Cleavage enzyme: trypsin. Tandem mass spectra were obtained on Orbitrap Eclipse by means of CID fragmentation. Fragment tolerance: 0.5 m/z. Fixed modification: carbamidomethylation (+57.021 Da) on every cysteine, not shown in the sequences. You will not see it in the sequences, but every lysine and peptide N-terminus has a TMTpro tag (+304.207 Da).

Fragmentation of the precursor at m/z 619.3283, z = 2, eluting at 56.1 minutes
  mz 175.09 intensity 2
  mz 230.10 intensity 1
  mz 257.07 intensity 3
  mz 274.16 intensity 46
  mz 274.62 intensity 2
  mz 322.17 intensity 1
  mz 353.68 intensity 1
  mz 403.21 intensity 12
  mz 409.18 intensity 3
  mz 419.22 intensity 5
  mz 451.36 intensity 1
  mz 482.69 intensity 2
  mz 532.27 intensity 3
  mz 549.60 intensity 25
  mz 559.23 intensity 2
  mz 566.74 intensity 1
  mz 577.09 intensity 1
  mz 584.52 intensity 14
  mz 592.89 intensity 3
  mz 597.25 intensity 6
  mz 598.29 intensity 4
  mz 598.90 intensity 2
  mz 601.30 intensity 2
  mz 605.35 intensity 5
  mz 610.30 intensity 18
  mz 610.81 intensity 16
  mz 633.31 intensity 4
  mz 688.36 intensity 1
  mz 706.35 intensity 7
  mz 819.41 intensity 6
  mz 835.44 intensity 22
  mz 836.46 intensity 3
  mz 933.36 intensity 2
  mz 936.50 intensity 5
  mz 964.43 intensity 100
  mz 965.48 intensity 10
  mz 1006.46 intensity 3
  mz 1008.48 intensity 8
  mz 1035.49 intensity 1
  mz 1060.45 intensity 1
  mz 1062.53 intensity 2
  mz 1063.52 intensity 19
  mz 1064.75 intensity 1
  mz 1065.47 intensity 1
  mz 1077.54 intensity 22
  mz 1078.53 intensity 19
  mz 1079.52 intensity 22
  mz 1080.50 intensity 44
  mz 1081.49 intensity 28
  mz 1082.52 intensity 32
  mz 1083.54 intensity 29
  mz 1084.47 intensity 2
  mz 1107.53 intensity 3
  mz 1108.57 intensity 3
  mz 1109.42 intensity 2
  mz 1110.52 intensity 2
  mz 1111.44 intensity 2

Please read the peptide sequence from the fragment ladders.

Neutral mass 1236.642 Da (precursor m/z 619.3283, 2+).

y series from the C-terminal end, starting value H2O + H+ (19.018):
y1 175.09: +156.07 = R
y2 274.16: +99.07 = V
y3 403.21: +129.05 = E
y4 532.27: +129.06 = E
y5 633.31: +101.04 = T
y6 819.41: +186.10 = W
Step from the last y ion to MH+: 418.24 = N with the terminal +304.21

b series, N-terminal residue first, counted from a proton (1.007):
b1 419.22: +418.21 = N with the terminal +304.21
b2 605.35: +186.13 = W
b3 706.35: +101.00 = T
b4 835.44: +129.09 = E
b5 964.43: +128.99 = E
b6 1063.52: +99.09 = V
Delta mass, final b ion to full peptide (MH+ minus water): 156.12 = R

We match the spectrum to NWTEEVR, calculated mass 1236.642 Da.

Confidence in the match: near certain, 99%
Marked peaks:
175.09  y1
257.07  y2-NH3
274.16  y2
403.21  y3
419.22  b1
532.27  y4
605.35  b2
610.30  precursor-H2O^2
633.31  y5
688.36  b3-H2O
706.35  b3
819.41  y6
835.44  b4
836.46  b4 isotope
936.50  a5
964.43  b5
965.48  b5 isotope
1063.52  b6